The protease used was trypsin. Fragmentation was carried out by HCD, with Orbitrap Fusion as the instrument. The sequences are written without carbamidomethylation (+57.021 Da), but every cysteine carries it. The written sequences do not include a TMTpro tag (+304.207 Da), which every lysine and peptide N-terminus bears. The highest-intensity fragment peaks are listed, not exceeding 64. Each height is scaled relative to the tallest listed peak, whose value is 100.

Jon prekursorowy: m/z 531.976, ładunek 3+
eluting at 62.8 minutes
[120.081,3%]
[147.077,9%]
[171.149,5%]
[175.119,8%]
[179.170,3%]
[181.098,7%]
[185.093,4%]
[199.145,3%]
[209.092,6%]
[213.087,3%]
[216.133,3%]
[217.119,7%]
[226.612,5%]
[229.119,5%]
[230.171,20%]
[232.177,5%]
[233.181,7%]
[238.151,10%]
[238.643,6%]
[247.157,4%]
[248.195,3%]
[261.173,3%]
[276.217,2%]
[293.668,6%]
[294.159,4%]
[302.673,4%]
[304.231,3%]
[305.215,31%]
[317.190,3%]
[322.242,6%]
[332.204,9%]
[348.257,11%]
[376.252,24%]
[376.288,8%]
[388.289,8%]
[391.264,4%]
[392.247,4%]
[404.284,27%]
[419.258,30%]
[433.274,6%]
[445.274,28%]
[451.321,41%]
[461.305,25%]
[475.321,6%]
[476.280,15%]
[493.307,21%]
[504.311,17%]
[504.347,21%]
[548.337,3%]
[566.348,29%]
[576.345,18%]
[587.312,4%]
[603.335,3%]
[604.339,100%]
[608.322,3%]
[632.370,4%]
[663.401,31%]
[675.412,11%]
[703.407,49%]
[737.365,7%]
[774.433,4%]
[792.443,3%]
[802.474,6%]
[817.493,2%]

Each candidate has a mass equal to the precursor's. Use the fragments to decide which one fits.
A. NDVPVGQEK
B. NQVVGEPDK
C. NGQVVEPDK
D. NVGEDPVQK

Answer: C
b and y ions that find a matching peak: 2 for A, 7 for B, 10 for C and 2 for D.

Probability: 0.99
Labelled peaks: 451.32 (y1) | 566.35 (y2) | 663.40 (y3) | 332.20 (y3++) | 792.44 (y4) | 419.26 (b1) | 476.28 (b2) | 604.34 (b3) | 703.41 (b4) | 802.47 (b5) | 548.34 (y2-H2O) | 774.43 (y4-H2O) | 587.31 (b3-NH3) | 391.26 (a1) | 576.35 (a3) | 675.41 (a4) | 171.15 (internal-VV-CO) | 185.09 (internal-PD-CO) | 199.15 (internal-VV) | 213.09 (internal-PD) | 229.12 (internal-VE) | 305.22 (intact tag)